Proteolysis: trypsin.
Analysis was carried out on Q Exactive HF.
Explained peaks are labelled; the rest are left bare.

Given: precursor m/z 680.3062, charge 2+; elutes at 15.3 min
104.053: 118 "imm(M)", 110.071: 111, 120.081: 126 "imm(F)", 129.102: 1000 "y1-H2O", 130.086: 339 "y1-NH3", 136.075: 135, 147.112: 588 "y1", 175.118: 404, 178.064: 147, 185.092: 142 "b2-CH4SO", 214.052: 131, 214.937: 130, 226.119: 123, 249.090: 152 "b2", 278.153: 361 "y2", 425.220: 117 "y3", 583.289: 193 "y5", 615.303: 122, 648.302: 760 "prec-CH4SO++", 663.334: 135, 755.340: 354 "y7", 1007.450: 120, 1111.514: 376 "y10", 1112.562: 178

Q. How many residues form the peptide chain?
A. It contains 12 residues.

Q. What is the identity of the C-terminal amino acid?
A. K, lysine.

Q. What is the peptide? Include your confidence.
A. TM(ox)NNKGDGTFMK
Chance of being right: 99%

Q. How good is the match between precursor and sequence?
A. The m/z should be 680.3052 in theory, so the error is +1.5 ppm.

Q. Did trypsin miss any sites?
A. The enzyme failed to cut after K5, giving a count of 1.

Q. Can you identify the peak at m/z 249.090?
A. mz=249.090; ion=b2; description=the first 2 residues (TM), charge 1+

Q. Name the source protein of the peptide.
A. Fatty acid desaturase domain-containing protein (100114730, A0A7M7T994), residues 326 to 337.